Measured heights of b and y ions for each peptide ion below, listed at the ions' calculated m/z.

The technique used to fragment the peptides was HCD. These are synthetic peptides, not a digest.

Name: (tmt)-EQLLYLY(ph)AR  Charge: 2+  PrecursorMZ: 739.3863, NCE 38
175.12 (89) y(1)
246.16 (15) y(2)
359.21 (69) b(1)
487.27 (68) b(2)
489.19 (16) y(3)
600.36 (69) b(3)
602.27 (21) y(4)
713.44 (100) b(4)
765.33 (45) y(5)
876.50 (61) b(5)
878.42 (32) y(6)
989.59 (26) b(6)
991.50 (20) y(7)
1119.56 (3) y(8)
1232.62 (7) b(7)
1303.65 (12) b(8)

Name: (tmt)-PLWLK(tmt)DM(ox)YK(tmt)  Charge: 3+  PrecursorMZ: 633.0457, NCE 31
327.22 (1) b(1)
376.28 (21) y(1)
440.31 (17) b(2)
539.34 (8) y(2)
548.87 (18) b(5)^2
579.83 (12) y(5)^2
606.38 (100) b(6)^2
626.39 (16) b(3)
636.38 (13) y(6)^2
679.90 (5) b(7)^2
686.37 (26) y(3)
729.41 (21) y(7)^2
739.47 (8) b(4)
761.43 (6) b(8)^2
785.96 (7) y(8)^2
801.40 (8) y(4)
1158.66 (2) y(5)
1211.76 (1) b(6)
1521.85 (2) b(8)

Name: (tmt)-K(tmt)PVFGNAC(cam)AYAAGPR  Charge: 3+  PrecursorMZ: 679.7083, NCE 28
175.12 (17) y(1)
294.22 (100) b(1)^2
329.19 (15) y(3)
342.74 (10) b(2)^2
392.28 (65) b(3)^2
400.23 (12) y(4)
465.81 (61) b(4)^2
471.27 (21) y(5)
494.32 (28) b(5)^2
551.34 (69) b(6)^2
586.86 (63) b(7)^2
587.43 (50) b(1)
634.33 (35) y(6)
666.88 (66) b(8)^2
702.40 (73) b(9)^2
705.37 (42) y(7)
725.85 (37) y(14)^2
783.93 (40) b(10)^2
819.45 (32) b(11)^2
854.97 (23) b(12)^2
865.40 (40) y(8)
883.48 (14) b(13)^2
932.00 (9) b(14)^2
936.44 (18) y(9)
1050.48 (12) y(10)
1107.50 (23) y(11)
1254.57 (19) y(12)
1450.69 (16) y(14)

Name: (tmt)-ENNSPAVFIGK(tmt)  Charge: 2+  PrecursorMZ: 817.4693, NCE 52
359.21 (100) b(1)
376.28 (18) y(1)
433.30 (37) y(2)
473.26 (58) b(2)
546.38 (12) y(3)
587.30 (52) b(3)
674.33 (32) b(4)
693.45 (5) y(4)
771.38 (5) b(5)
842.42 (12) b(6)

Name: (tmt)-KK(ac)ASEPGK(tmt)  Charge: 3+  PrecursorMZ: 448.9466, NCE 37
264.69 (12) b(2)^2
265.68 (63) y(3)^2
300.21 (10) b(3)^2
343.72 (4) b(4)^2
358.27 (2) b(1)
376.28 (22) y(1)
408.24 (3) b(5)^2
433.30 (61) y(2)
528.37 (27) b(2)
530.35 (100) y(3)
599.41 (12) b(3)
659.39 (3) y(4)
686.44 (7) b(4)
746.42 (3) y(5)
815.48 (13) b(5)

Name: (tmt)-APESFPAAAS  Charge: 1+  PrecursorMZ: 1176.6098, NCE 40
301.21 (96) b(1)
398.26 (4) b(2)
416.21 (23) y(5)
527.30 (49) b(3)
614.33 (100) b(4)
761.40 (60) b(5)
858.46 (10) b(6)
929.49 (25) b(7)
1000.53 (22) b(8)
1071.57 (8) b(9)

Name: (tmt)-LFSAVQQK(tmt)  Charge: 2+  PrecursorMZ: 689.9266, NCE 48
343.25 (100) b(1)
376.28 (39) y(1)
490.32 (37) b(2)
504.33 (18) y(2)
577.35 (51) b(3)
632.39 (12) y(3)
648.39 (37) b(4)
731.46 (5) y(4)
747.46 (12) b(5)
802.50 (3) y(5)
875.52 (4) b(6)
889.53 (4) y(6)
1036.60 (2) y(7)

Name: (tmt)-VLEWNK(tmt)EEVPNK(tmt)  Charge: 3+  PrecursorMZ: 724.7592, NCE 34
294.19 (1) y(3)^2
329.24 (42) b(1)
376.28 (27) y(1)
442.32 (21) b(2)
490.32 (11) y(2)
571.37 (39) b(3)
587.37 (100) y(3)
614.88 (6) b(6)^2
651.40 (5) y(7)^2
679.40 (17) b(7)^2
686.44 (16) y(4)
708.42 (4) y(8)^2
743.92 (38) b(8)^2
757.44 (10) b(4)
793.45 (11) b(9)^2
801.46 (9) y(9)^2
815.48 (7) y(5)
865.98 (5) y(10)^2
871.49 (11) b(5)
899.00 (2) b(11)^2
922.52 (8) y(11)^2
944.53 (7) y(6)
1228.75 (2) b(6)
1357.79 (3) b(7)
1486.83 (6) b(8)
1585.90 (3) b(9)

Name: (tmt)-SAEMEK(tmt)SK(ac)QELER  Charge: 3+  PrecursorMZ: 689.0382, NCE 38
175.12 (100) y(1)
304.16 (8) y(2)
317.20 (19) b(1)
388.24 (13) b(2)
417.25 (35) y(3)
517.28 (31) b(3)
546.29 (6) y(4)
567.82 (44) b(6)^2
611.33 (26) b(7)^2
644.87 (37) y(8)^2
648.32 (10) b(4)
674.35 (13) y(5)
696.38 (47) b(8)^2
709.40 (8) y(9)^2
760.41 (48) b(9)^2
774.92 (28) y(10)^2
777.37 (18) b(5)
824.93 (77) b(10)^2
839.44 (17) y(11)^2
844.45 (5) y(6)
874.96 (24) y(12)^2
881.48 (23) b(11)^2
931.48 (27) y(7)
946.00 (76) b(12)^2
1221.65 (6) b(7)

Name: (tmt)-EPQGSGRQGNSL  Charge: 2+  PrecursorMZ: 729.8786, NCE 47
132.10 (5) y(1)
219.13 (7) y(2)
359.21 (100) b(1)
456.27 (9) b(2)
471.25 (4) b(7)^2
584.32 (16) b(3)
641.35 (13) b(4)
728.38 (9) b(5)
785.40 (17) b(6)
818.41 (4) y(8)
875.43 (19) y(9)
1003.49 (8) y(10)
1100.54 (43) y(11)

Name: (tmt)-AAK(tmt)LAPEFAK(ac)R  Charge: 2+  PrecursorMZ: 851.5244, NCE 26
175.12 (100) y(1)
301.21 (36) b(1)
345.22 (6) y(2)
372.24 (29) b(2)
416.26 (13) y(3)
457.32 (14) b(5)^2
563.33 (89) y(4)
570.36 (11) b(7)^2
643.90 (16) b(8)^2
665.91 (30) y(9)^2
679.42 (28) b(9)^2
701.42 (62) y(10)^2
729.50 (61) b(3)
764.47 (67) b(10)^2
789.43 (92) y(6)
860.46 (71) y(7)
913.62 (98) b(5)
973.55 (51) y(8)
1139.72 (50) b(7)
1286.79 (12) b(8)
1330.80 (15) y(9)
1357.82 (9) b(9)
1401.84 (21) y(10)
1527.93 (31) b(10)

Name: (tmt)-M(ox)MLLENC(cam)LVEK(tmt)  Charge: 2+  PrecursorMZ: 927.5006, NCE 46
376.28 (100) y(1)
439.25 (3) y(5)^2
505.32 (65) y(2)
508.25 (40) b(2)
604.39 (32) y(3)
621.33 (18) b(3)
717.47 (15) y(4)
734.41 (5) b(4)
863.46 (4) b(5)
877.50 (8) y(5)
977.50 (3) b(6)
991.54 (9) y(6)
1120.59 (4) y(7)
1233.67 (3) y(8)

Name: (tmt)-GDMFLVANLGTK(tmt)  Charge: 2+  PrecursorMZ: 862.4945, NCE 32
287.19 (8) b(1)
376.28 (42) y(1)
402.22 (77) b(2)
477.32 (20) y(2)
533.26 (32) b(3)
534.34 (65) y(3)
647.43 (28) y(4)
680.33 (62) b(4)
761.47 (45) y(5)
793.41 (92) b(5)
832.51 (100) y(6)
892.48 (86) b(6)
931.58 (56) y(7)
963.52 (43) b(7)
1044.66 (32) y(8)
1077.56 (37) b(8)
1190.64 (26) b(9)
1191.73 (22) y(9)
1247.67 (10) b(10)
1322.77 (29) y(10)
1348.71 (9) b(11)
1437.80 (5) y(11)